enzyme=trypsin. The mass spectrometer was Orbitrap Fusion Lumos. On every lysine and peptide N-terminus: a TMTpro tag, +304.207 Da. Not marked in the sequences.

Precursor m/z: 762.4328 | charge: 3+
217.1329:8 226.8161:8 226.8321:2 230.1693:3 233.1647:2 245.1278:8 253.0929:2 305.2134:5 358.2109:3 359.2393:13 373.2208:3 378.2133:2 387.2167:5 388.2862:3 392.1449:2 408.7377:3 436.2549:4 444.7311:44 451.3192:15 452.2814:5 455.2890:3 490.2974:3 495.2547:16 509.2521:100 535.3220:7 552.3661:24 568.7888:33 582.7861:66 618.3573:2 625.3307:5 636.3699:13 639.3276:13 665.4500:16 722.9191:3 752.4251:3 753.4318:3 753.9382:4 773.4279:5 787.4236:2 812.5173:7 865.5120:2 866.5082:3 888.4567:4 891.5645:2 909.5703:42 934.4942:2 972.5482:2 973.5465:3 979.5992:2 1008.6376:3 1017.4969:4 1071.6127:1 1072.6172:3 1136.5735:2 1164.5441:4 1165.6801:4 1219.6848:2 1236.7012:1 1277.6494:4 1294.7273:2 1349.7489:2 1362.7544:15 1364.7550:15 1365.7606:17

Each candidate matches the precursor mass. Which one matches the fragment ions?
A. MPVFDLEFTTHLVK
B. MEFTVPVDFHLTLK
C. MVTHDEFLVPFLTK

Option: C; peptide: MVTHDEFLVPFLTK.

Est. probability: 0.99
Peak labels: {"int PF-CO": 217.1329, "int PF": 245.1278, "int HD": 253.0929, "cleaved tag": 305.2134, "int PFL": 358.2109, "b_4-H2O^2": 378.2133, "b_4^2": 387.2167, "int DEF": 392.1449, "b_1": 436.2549, "b_5^2": 444.7311, "y_1": 451.3192, "y_5^2": 455.2890, "b_6^2": 509.2521, "b_2": 535.3220, "y_2": 552.3661, "b_7^2": 582.7861, "b_3-H2O": 618.3573, "b_3": 636.3699, "b_8^2": 639.3276, "y_3": 665.4500, "b_4": 773.4279, "y_4": 812.5173, "b_5": 888.4567, "y_5-H2O": 891.5645, "y_5": 909.5703, "y_6": 1008.6376, "b_6": 1017.4969, "b_8": 1277.6494}
Likely co-fragmented peptide: FVNSILADAIR, charge 2, m/z 761.95; its peaks: y_3 359.2393, b_4 752.4251, b_5 865.5120, y_9 972.5482, y_10 1071.6127